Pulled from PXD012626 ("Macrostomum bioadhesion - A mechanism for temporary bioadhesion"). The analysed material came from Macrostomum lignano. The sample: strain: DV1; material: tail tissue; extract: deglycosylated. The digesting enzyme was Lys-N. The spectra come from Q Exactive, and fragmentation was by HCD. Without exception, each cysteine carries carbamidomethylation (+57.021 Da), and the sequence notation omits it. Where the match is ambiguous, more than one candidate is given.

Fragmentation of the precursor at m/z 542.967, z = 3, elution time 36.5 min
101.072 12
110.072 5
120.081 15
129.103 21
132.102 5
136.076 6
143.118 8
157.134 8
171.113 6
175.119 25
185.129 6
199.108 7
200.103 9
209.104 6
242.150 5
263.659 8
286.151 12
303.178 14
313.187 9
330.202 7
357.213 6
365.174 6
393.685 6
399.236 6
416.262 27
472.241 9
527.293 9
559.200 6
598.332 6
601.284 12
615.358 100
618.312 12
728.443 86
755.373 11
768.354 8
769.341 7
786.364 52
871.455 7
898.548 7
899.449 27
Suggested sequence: KVEDEQGIIAQLQR, 99%
Formula: C69H119N21O24; Matched intensity: 82%; Cleavages seen: 10 of 13; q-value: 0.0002; Order not fixed by the main ion series: K1-E3, A10-Q11
Fragment assignments: Q immonium at 101.072, int GI-CO at 143.118, int IA-CO at 157.134, int GI at 171.113, y1 at 175.119, int IA at 185.129, int AQ at 200.103, int QL at 242.150, y2-NH3 at 286.151, y2 at 303.178, int IAQ at 313.187, b3 at 357.213, b6^2+ at 365.174, b7^2+ at 393.685, y3-NH3 at 399.236, y3 at 416.262, b4 at 472.241, y4-NH3 at 527.293, y5-NH3 at 598.332, b5 at 601.284, y5 at 615.358, y6 at 728.443, b7-H2O at 768.354, b7-NH3 at 769.341, b7 at 786.364, a8 at 871.455, y8 at 898.548, b8 at 899.449